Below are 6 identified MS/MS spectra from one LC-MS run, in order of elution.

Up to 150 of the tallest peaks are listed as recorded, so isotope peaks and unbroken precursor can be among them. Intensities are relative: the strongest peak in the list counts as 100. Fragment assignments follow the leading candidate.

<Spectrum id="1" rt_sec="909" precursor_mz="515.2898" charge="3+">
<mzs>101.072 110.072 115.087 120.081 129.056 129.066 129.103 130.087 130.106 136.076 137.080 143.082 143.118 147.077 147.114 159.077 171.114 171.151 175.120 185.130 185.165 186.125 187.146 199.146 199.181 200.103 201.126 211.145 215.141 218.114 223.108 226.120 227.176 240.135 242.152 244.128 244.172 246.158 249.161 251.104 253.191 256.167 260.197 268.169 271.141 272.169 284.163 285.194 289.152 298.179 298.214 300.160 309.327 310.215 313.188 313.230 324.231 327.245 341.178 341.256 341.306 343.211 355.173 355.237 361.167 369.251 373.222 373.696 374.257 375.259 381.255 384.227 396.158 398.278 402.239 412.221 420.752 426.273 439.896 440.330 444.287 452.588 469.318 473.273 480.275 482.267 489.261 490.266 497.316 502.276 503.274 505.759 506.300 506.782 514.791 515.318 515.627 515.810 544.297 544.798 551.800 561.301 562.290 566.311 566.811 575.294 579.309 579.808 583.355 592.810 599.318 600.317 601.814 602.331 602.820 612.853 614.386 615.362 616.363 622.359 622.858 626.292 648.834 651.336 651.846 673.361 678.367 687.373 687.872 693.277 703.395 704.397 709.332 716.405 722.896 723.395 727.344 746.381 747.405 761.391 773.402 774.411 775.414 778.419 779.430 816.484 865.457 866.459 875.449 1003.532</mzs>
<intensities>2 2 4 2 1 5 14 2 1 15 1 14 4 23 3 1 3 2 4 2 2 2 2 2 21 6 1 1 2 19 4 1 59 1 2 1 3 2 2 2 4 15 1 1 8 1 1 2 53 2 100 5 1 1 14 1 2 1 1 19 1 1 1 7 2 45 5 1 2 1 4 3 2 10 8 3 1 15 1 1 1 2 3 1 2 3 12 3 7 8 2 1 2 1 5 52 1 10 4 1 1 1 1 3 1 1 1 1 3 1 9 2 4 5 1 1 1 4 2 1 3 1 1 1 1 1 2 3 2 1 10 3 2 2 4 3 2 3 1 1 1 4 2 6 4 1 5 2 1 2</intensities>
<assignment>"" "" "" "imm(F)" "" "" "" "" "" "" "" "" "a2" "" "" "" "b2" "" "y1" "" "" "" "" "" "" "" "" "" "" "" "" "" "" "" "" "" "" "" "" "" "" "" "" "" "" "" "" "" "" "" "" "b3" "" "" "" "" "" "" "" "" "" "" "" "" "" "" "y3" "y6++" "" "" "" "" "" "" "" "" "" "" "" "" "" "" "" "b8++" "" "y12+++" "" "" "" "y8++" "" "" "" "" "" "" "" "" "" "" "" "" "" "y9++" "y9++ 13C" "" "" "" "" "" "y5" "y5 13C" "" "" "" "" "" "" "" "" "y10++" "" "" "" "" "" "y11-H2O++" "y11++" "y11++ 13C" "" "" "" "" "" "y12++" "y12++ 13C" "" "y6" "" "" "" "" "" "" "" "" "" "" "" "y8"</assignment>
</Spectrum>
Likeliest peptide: VAEIKEKFPEPTR (90%)
Elemental formula: C70H114N18O21

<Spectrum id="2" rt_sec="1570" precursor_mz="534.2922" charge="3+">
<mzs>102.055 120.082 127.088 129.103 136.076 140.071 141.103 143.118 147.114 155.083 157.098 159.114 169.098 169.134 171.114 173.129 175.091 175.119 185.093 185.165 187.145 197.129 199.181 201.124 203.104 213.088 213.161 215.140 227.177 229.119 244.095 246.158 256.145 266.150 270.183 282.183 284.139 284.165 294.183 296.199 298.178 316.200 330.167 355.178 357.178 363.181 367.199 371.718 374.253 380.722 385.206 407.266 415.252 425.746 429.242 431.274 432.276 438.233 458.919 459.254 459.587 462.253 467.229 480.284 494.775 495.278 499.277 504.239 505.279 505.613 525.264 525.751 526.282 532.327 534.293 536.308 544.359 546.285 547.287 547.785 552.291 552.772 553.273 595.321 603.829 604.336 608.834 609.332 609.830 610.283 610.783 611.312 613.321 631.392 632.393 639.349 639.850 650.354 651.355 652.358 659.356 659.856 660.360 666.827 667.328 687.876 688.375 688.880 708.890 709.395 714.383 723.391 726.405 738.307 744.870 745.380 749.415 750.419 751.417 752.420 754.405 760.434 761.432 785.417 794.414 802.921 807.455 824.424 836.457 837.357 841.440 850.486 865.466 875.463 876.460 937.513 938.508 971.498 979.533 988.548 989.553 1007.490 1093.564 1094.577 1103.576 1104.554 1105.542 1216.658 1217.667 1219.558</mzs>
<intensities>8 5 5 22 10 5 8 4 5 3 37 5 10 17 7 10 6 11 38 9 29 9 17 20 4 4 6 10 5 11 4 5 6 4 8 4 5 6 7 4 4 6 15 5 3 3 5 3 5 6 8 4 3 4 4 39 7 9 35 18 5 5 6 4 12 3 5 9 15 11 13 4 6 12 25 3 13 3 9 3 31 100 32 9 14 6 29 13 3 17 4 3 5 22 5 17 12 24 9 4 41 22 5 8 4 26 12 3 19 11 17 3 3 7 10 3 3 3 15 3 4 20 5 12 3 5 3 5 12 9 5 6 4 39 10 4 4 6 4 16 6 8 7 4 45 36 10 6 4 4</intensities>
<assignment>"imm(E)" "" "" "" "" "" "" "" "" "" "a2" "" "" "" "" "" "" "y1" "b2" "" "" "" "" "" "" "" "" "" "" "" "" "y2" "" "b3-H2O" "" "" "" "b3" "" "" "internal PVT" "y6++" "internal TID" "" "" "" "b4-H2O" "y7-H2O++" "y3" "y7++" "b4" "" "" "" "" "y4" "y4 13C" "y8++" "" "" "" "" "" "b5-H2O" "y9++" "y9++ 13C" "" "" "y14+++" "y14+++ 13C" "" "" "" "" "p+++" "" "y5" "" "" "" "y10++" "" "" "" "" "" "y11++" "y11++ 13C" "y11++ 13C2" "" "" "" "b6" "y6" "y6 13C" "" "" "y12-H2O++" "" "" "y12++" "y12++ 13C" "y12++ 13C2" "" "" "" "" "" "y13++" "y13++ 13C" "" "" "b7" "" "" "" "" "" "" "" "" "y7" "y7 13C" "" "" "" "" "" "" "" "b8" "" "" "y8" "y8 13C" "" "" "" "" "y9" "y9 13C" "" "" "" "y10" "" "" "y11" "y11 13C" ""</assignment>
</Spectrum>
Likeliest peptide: SPVTIDIDESIGKAR (99%)
Elemental formula: C68H117N19O25

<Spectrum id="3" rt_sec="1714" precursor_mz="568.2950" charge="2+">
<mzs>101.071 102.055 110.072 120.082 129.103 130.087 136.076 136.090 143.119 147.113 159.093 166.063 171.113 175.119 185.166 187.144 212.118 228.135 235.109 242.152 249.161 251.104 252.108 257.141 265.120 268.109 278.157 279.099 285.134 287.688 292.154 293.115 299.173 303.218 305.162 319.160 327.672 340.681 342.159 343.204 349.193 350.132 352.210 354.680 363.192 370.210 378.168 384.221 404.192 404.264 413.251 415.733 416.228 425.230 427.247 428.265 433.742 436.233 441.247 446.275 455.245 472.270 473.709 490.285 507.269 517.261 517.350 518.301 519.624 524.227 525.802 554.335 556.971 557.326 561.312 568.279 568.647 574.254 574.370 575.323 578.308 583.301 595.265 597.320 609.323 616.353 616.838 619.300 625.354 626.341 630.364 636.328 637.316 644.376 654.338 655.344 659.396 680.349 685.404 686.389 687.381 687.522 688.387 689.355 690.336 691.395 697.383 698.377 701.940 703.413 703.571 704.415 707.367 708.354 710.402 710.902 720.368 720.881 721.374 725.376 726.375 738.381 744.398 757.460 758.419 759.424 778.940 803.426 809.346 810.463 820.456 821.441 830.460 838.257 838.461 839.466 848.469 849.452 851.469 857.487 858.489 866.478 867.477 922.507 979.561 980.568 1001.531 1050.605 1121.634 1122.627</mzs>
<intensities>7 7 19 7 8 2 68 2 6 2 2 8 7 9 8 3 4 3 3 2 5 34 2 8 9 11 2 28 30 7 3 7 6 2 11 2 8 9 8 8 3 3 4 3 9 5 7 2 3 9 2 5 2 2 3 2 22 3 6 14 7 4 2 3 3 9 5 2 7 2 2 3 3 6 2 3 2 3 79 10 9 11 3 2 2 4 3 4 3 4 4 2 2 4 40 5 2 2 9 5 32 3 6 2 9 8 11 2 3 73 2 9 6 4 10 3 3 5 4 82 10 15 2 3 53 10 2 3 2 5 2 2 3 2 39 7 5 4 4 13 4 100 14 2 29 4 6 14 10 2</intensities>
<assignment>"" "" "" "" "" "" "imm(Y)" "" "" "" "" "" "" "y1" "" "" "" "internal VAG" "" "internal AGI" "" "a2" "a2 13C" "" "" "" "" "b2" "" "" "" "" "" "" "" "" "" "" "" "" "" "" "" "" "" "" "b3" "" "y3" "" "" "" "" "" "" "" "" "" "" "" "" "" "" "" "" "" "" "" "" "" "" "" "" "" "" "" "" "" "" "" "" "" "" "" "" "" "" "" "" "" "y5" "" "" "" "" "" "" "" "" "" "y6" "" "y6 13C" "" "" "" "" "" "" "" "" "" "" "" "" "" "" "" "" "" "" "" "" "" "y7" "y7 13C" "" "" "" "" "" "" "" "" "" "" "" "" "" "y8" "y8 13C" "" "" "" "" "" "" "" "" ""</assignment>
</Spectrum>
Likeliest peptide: DYVAGILNDR (99%)
Elemental formula: C49H78N14O17
Further peaks fit a co-eluting peptide: FHGLQAAIYEGLTRK, 3+, precursor 568.65. Ions: y1 147.113, b2 285.134, b3 342.159, y3 404.264, b4 455.245, y4 517.350, y5 574.370, b5 583.301, b6 654.338, y6 703.413, b7 725.376, b8 838.461, y7 866.478, y8 979.561, b9 1001.531, y9 1050.605, y10 1121.634

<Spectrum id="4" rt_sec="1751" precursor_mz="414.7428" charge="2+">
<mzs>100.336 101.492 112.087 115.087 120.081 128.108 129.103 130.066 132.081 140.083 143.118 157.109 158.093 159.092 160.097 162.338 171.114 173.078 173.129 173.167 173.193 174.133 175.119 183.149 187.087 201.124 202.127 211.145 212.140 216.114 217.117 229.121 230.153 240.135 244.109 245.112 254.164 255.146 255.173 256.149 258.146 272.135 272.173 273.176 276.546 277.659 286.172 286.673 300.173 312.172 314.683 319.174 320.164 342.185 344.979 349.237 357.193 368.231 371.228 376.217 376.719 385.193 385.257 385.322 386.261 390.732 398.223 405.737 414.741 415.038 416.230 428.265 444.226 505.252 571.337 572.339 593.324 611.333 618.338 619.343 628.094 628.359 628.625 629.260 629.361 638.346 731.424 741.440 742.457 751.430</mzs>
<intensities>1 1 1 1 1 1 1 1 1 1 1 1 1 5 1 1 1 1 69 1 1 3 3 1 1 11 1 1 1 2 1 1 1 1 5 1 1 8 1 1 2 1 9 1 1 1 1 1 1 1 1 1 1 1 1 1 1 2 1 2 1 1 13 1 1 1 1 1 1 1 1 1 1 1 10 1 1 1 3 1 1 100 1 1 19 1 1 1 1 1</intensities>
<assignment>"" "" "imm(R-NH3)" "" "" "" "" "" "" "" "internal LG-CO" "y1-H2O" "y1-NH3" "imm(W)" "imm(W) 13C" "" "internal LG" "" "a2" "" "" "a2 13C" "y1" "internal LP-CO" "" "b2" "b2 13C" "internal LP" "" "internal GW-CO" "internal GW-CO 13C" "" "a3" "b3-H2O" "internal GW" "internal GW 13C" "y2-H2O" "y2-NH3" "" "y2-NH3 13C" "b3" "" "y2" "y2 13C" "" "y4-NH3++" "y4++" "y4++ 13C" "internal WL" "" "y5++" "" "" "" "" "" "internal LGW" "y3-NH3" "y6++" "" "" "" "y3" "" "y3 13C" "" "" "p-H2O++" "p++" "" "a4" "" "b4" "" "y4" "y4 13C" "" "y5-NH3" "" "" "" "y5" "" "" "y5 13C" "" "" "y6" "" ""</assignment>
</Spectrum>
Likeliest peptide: SLGWLPR (99%)
Elemental formula: C39H61N11O9

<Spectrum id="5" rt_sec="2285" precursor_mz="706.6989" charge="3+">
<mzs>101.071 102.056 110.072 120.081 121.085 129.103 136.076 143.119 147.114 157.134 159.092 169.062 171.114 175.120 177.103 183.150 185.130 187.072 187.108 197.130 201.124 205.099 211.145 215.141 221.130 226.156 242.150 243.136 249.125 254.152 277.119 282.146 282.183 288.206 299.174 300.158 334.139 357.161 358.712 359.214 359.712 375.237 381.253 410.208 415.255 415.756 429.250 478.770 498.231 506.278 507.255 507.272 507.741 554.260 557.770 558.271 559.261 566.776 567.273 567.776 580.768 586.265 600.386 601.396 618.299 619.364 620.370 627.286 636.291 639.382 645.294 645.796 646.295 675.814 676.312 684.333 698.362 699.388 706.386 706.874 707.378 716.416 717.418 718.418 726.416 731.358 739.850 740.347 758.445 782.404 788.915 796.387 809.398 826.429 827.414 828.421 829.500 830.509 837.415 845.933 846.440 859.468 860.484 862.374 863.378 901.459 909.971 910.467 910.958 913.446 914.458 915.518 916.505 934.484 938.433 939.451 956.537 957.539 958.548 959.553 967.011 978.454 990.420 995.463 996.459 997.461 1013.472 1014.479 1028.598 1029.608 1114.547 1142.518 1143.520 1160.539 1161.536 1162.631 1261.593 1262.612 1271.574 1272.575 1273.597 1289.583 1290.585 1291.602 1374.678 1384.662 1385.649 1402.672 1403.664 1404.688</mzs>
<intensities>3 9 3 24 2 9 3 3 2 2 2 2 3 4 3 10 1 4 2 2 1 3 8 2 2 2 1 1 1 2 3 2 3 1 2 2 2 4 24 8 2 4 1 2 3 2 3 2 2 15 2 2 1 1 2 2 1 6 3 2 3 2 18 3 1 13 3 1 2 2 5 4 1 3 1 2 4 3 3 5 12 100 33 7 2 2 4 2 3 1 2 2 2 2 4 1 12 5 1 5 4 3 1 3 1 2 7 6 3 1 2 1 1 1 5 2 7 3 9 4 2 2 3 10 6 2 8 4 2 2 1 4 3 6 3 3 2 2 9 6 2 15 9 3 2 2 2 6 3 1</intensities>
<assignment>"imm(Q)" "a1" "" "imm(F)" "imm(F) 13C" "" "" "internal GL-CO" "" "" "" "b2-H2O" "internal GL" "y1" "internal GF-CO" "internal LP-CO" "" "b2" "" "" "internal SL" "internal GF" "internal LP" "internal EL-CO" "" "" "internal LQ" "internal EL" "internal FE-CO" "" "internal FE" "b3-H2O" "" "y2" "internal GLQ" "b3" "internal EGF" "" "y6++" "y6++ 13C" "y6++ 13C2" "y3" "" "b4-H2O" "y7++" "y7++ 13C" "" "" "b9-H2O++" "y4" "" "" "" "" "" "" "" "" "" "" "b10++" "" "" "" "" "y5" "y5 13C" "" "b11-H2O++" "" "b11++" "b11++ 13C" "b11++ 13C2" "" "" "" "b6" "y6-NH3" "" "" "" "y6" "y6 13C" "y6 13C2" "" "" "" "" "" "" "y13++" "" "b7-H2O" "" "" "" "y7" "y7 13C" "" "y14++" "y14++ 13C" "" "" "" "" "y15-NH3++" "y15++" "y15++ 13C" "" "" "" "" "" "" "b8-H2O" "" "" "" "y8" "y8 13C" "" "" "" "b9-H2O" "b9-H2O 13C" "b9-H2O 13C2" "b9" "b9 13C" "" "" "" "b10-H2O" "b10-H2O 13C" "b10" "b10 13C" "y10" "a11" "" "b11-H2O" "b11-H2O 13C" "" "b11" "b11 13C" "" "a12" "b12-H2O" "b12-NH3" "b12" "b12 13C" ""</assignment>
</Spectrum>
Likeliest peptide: EGLQNREEGFELPLMSLR (99%)
Elemental formula: C91H148N26O30S

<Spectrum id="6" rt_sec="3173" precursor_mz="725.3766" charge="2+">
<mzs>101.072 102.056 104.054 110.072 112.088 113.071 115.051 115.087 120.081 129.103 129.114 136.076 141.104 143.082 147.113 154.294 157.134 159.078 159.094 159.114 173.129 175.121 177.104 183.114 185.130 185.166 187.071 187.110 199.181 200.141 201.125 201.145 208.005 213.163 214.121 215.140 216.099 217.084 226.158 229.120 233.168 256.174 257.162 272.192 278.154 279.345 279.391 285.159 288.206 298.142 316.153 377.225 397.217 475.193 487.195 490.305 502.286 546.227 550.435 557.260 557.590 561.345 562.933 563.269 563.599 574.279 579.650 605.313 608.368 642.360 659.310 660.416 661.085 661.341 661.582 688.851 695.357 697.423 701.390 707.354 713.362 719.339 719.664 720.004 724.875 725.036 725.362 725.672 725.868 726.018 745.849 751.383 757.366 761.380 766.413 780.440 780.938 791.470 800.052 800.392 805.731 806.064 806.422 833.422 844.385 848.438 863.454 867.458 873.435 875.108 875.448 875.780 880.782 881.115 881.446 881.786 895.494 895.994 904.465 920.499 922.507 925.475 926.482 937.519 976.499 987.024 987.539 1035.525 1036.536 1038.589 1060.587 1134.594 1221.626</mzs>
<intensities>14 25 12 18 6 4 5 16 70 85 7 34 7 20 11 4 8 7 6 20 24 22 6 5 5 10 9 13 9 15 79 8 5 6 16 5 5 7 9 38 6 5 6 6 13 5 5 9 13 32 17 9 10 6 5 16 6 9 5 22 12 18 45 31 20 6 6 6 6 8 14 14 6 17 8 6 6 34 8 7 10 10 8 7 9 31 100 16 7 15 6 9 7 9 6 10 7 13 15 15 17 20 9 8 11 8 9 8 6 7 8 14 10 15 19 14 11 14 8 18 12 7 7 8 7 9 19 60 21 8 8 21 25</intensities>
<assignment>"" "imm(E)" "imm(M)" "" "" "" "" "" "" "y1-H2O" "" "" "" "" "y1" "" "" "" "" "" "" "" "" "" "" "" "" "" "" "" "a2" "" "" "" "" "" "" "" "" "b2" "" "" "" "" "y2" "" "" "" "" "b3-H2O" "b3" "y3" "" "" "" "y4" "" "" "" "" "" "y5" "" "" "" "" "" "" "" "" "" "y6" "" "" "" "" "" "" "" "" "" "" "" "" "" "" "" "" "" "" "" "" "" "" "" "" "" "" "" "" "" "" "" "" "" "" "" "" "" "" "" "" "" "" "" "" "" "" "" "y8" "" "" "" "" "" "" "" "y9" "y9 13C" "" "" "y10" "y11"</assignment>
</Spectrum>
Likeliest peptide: DLSVDEMVALVMK (99%)
Elemental formula: C62H108N14O21S2

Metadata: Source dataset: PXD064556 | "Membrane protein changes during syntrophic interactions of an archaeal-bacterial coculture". Species in the dataset: Nitratidesulfovibrio vulgaris str. Hildenborough and Methanococcus maripaludis S2. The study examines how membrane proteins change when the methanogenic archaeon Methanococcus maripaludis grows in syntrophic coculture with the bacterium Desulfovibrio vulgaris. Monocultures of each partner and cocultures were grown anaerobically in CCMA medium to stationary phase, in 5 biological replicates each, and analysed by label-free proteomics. The sample: material: whole cells; medium: CCMA medium, anaerobic, 37 °C; time: stationary phase. Proteolytic enzyme: trypsin. The instrument was Orbitrap Exploris 480, and the fragmentation method was HCD.